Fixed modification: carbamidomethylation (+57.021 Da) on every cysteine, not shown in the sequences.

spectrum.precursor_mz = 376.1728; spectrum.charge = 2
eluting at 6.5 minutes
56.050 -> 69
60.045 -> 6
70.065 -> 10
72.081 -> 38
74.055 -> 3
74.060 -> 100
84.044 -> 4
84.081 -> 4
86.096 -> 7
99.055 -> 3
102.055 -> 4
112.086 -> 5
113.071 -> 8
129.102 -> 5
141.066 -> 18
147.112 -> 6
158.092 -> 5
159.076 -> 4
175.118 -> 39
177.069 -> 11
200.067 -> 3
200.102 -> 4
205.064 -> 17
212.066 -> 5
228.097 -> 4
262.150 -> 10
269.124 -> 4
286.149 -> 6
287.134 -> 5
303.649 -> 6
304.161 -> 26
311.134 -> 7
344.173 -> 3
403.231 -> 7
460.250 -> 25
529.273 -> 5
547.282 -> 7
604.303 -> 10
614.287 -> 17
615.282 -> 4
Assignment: M[Oxidation]GSGVER [99%]
PTMs: oxidation on M1
Intensity explained: 47%
Backbone bonds with an ion: 6 of 6
Organism: Homo sapiens
Residues whose order the peaks leave open: none
Peak identities:
ion	m/z
y1	175.118
V immonium	72.081
y2	304.161
y4	460.250
b2-CH4SO	141.066
b2	205.064
a2	177.069
y6	604.303
y5	547.282
y3	403.231
S immonium	60.045
y2-H2O	286.149
y1-NH3	158.092
y2-NH3	287.134
y5-H2O	529.273
R-NH3 immonium	112.086
E-H2O immonium	84.044
b3-CH4SO	228.097
E immonium	102.055
precursor-CH4SO(2+)	344.173

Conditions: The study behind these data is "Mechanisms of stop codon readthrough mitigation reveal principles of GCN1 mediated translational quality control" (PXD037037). Organisms in this study: Caenorhabditis elegans and Homo sapiens. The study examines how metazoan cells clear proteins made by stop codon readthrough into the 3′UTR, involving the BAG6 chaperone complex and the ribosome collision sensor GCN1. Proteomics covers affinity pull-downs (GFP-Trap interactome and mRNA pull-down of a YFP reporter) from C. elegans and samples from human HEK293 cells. The digesting enzyme was trypsin. Peptides were fragmented with HCD and the spectra were recorded on Q Exactive HF.